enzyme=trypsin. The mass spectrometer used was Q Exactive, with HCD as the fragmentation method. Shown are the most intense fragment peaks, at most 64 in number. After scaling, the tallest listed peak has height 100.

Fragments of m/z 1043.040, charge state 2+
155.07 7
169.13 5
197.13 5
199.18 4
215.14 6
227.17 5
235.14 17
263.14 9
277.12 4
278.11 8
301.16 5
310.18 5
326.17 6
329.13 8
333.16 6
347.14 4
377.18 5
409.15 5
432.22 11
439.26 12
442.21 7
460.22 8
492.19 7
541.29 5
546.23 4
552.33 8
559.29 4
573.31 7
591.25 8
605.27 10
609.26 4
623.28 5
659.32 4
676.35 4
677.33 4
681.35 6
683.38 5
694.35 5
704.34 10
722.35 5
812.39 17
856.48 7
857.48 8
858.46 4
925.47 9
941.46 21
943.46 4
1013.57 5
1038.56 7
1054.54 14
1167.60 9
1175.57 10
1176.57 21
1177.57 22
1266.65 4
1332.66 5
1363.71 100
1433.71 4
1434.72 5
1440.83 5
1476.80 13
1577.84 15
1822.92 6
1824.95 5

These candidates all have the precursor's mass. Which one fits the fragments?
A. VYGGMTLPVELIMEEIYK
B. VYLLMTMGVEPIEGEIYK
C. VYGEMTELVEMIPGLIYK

The answer is VYGGMTLPVELIMEEIYK, option A.

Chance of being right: 99%
Peak assignments: 310.18 -> y2 +YK, 681.35 -> y5 +EEI, 812.39 -> y6 +M, 925.47 -> y7 +I, 1038.56 -> y8 +L, 1167.60 -> y9 +E, 1266.65 -> y10 +V, 1363.71 -> y11 +P, 1476.80 -> y12 +L, 1577.84 -> y13 +T, 1822.92 -> y16 +GGM, 263.14 -> b2 +VY, 377.18 -> b4 +GG, 609.26 -> b6 +MT, 722.35 -> b7 +L, 591.25 -> b6-H2O, 704.34 -> b7-H2O, 235.14 -> a2, 694.35 -> a7, 169.13 -> int PV-CO, 197.13 -> int PV, 199.18 -> int LI-CO, 215.14 -> int TL, 227.17 -> int LI, 278.11 -> int YGG, 326.17 -> int PVE, 347.14 -> int GGMT, 409.15 -> int YGGM, 439.26 -> int LPVE, 683.38 -> int PVELIM